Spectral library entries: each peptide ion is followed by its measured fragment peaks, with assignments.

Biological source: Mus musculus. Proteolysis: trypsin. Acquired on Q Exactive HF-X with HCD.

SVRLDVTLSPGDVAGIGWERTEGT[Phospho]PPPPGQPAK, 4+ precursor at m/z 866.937
270.108 36 int. PGD
302.838 3
315.202 24 y3
341.181 10
347.696 4 y7 2+
357.139 12 int. SPGD
369.175 11 int. PGDV
377.214 3 b7-H2O 2+
396.225 5 y8 2+
433.755 4 b8-H2O 2+
440.211 7 int. PGDVA
444.750 16 y9 2+
456.207 7
477.271 4 b9-H2O 2+
486.275 7 b9 2+
497.234 3 int. PGDVAG
527.245 4
571.324 9 b5
572.316 3
574.296 4 int. PPPPGQ
582.319 3
597.336 8 y6
610.315 3
611.826 4 b12-H2O 2+
620.826 4 b12 2+
661.352 3 b13-H2O 2+
670.384 17 b6
670.862 5
694.387 21 y7
697.344 3
705.884 5 b14 2+
725.886 3 b15-NH3 2+
727.407 3
734.389 6 b15 2+
753.424 11 b7-H2O
754.858 9
760.399 3
771.434 22 b7
773.418 3
791.440 19 y8
799.401 9 b23 3+
821.394 4 y15 2+
832.060 10 y24 3+
840.487 4
842.357 5
843.386 4
856.537 6
858.448 3
870.470 3
884.520 43 b8
888.492 100 y9
893.945 21 y17-H3PO4 2+
899.398 25
903.457 3
914.422 9 y16 2+
941.532 4
942.935 32 y17 2+
943.412 27
950.488 5 y18-H3PO4 2+
953.541 28 b9-H2O
970.482 3
971.550 98 b9
978.998 23 y19-H3PO4 2+
986.478 3
987.996 3
999.477 6 y18 2+
1012.475 6
1014.514 21 y20-H3PO4 2+
1019.002 4
1019.481 4 y19-NH3 2+
1021.505 4
1023.511 3
1027.986 27 y19 2+
1051.483 3 y10-H2O
1063.505 22 y20 2+
1064.996 4
1069.504 24 y10
1113.042 6 y21 2+
1114.028 3
1122.048 3
1125.614 4 b11
1140.545 19
1150.084 4 y23-H3PO4 2+
1167.509 3
1170.086 3 b22 2+
1171.081 6
1198.611 15 b23 2+
1199.099 24
1239.626 7
1240.144 15 b24-H3PO4 2+
1240.641 49 b12
1247.593 11 y24 2+
1339.725 6 b13
1340.705 3
1410.729 4
1411.685 4
1412.666 3
1467.775 11 b15
1469.751 3
1508.714 12
Probability correct: 95%

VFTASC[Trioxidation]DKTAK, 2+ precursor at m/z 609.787
102.055 4
110.071 12
120.081 19 imm. F
127.049 2
129.102 59 y1-H2O
130.087 7 y1-NH3
136.076 3
145.061 1
145.097 3
147.112 7 y1
149.045 5
155.081 4
166.060 3
167.055 7
173.091 3
173.129 1
175.119 3
181.061 3
185.128 1
186.123 7
199.071 2
200.139 3 y2-H2O
201.124 2 y2-NH3
209.092 4
209.138 3
212.140 2
218.150 5 y2
219.149 22 a2
221.084 11
223.154 7
225.043 2
226.118 9
227.066 2
231.112 1
234.124 2
237.134 2
239.094 20
247.144 10 b2
249.123 2
251.149 12
253.092 2
265.129 2
281.051 2
283.143 3
283.176 5
284.176 1
285.009 11
299.061 17
302.796 3
319.197 5 y3
330.182 2 b3-H2O
335.098 2
344.974 2
348.192 2 b3
353.110 2
355.069 100
359.027 2
373.080 5
394.206 2
400.983 2
412.217 4
415.035 9
418.995 7
429.251 13
430.190 2
447.289 4 y4
453.260 1
465.936 2
477.711 2 y9-H2O 2+
489.050 2
509.199 2
510.267 5
526.146 2
527.245 6
551.255 6
551.600 2
554.792 2
562.313 3 y5
572.597 4
572.928 3
594.315 2
601.296 2
672.326 2
698.313 2
700.347 3
713.313 5 y6
741.351 2
757.862 9
769.380 2
778.397 1
789.858 5
800.340 10 y7
809.382 3
826.405 3
871.379 6 y8
904.439 2
968.433 3
972.425 8 y9
1101.515 2
1196.884 1
Probability correct: 90%